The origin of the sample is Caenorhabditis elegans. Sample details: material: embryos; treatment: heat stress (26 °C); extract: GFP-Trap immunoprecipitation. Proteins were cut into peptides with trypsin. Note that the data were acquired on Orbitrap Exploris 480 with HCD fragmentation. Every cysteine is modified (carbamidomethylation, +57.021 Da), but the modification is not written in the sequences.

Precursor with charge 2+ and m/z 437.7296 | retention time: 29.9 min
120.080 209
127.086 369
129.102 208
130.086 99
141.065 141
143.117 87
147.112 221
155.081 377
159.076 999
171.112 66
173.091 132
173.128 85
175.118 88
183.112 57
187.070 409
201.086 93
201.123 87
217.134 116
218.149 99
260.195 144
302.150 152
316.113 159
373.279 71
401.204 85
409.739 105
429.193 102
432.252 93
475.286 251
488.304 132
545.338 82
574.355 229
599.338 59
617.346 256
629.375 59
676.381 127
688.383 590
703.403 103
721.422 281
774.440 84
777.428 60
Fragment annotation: 147.112 = y1 +K, 260.195 = y2 +L, 373.279 = y3 +L, 488.304 = y4 +D, 617.346 = y5 +E, 688.383 = y6 +A, 187.070 = b2 +DA, 129.102 = y1-H2O, 130.086 = y1-NH3, 599.338 = y5-H2O, 159.076 = a2, 173.091 = internal-AE-CO, 201.086 = internal-AE, 316.113 = internal-AED, 429.193 = internal-AEDL
Peptide candidates:
* DAAEDLLK	99%
Modifications: none | Mass error: +0.3 ppm | Share of listed intensity explained: 51% | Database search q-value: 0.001 | Observed mass: 873.445 Da